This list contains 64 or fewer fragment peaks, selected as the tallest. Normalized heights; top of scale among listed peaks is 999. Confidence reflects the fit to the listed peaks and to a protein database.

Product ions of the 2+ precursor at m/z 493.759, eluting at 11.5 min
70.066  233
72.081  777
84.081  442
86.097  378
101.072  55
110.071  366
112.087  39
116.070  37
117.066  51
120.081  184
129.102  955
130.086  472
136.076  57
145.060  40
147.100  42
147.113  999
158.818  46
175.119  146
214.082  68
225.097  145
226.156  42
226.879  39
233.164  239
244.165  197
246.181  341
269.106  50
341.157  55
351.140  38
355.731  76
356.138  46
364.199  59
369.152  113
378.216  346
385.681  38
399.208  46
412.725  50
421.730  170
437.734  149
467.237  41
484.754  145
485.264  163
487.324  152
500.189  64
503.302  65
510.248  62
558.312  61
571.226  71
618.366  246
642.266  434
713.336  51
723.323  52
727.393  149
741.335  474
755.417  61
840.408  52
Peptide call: GSSHMAAVVK (prob. 0.99)
PTMs: none | Molecular formula: C41H71N13O13S | Monoisotopic mass: 985.5015 Da | Share of listed intensity explained: 75% | Backbone bonds with an ion: 8 of 9 | Observed mass: 985.503 Da
Fragment matches: 72.081 Imm-V | 84.081 Imm-K-NH3 | 110.071 Imm-H | 117.066 a2 | 129.102 y1-H2O | 130.086 y1-NH3 | 145.060 b2 | 147.113 y1 | 214.082 b3-H2O | 225.097 int SH | 244.165 y5++ | 246.181 y2 | 269.106 int HM | 341.157 a4 | 351.140 b4-H2O | 356.138 int SHM | 369.152 b4 | 378.216 y7++ | 412.725 y8-H2O++ | 421.730 y8++ | 484.754 precursor-H2O++ | 487.324 y5 | 500.189 b5 | 571.226 b6 | 618.366 y6 | 642.266 b7 | 713.336 a8 | 723.323 b8-H2O | 741.335 b8 | 755.417 y7 | 840.408 b9

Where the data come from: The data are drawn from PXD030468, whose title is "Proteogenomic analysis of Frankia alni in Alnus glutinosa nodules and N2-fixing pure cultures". Sample conditions: organism: Frankia alni; strain: ACN14a. Protease: trypsin. The measurements were made on Q Exactive HF.